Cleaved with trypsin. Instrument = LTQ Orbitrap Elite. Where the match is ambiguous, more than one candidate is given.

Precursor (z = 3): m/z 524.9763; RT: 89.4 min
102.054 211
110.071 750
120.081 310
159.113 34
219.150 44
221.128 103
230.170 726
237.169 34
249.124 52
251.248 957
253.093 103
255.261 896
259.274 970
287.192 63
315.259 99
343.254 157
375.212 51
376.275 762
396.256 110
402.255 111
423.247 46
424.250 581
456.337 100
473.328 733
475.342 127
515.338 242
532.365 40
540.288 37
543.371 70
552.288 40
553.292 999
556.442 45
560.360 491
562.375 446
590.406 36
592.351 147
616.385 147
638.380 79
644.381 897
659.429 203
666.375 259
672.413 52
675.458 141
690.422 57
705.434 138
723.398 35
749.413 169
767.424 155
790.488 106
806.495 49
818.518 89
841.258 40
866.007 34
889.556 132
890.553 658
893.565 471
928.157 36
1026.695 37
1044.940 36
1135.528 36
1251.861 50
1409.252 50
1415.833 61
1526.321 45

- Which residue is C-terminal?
  It is lysine (K).

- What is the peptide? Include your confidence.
  [TMT6plex]-GHEITFVSPK[TMT6plex] (very strong, 99%)

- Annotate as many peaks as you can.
  imm(E) = 102.054, imm(H) = 110.071, imm(F) = 120.081, cleaved tag = 230.170, y(2)^2+ = 237.169, b(1) = 287.192, b(5)-H2O^2+ = 375.212, y(1) = 376.275, a(2) = 396.256, b(2) = 424.250, y(2) = 473.328, b(3) = 553.292, y(3) = 560.360, a(4) = 638.380, y(4) = 659.429, b(4) = 666.375, b(5)-H2O = 749.413, b(5) = 767.424, y(5) = 806.495
Another precursor seems to contribute: [TMT6plex]-ATLEHDISVK[TMT6plex] (3+), giving b(2) = 402.255, y(2) = 475.342, b(3) = 515.338, y(3) = 562.375, b(4) = 644.381, y(4) = 675.458, y(5) = 790.488